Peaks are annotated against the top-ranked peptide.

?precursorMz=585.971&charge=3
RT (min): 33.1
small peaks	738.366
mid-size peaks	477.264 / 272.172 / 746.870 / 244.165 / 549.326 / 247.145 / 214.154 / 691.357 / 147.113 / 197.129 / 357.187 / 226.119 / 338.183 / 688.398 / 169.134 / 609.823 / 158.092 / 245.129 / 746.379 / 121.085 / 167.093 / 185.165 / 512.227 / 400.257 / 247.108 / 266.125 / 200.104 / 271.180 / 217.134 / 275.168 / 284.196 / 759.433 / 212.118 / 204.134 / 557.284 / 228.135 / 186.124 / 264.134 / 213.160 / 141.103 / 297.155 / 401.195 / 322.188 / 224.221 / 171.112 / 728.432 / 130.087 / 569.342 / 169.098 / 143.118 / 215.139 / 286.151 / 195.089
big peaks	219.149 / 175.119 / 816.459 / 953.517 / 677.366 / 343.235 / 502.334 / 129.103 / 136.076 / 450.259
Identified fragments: y_1 +R (175.119) | y_4 +TLL (502.334) | y_6 +AD (688.398) | y_7 +A (759.433) | y_8 +G (816.459) | y_9 +H (953.517) | y_9²⁺ (477.264) | y_12²⁺ +AGH (609.823) | y_13²⁺ +Y (691.357) | b_2 +FV (247.145) | y_1-NH3 (158.092) | y_2-NH3 (271.180) | y_14-H2O²⁺ (746.379) | y_14-NH3²⁺ (746.870) | b_3-H2O (357.187) | a_2 (219.149) | int(GH-CO) (167.093) | int(GH) (195.089) | int(TL-H2O) (197.129) | int(GAA) (200.104) | int(TL) (215.139) | int(VQ) (228.135) | int(AGH) (266.125) | immonium Y (136.076)
Hits:
  FVQYAGHHGAADTLLR: confident
Formula: C79H118N24O22
Backbone bonds with an ion: 9 of 15
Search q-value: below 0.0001
Neutral mass: 1754.891 Da

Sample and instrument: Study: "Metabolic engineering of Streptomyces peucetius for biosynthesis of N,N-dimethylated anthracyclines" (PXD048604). Biological source: Streptomyces peucetius subsp. caesius. Digestion enzyme: trypsin. Mass spectrometer: Q Exactive HF. Fragmentation method: HCD.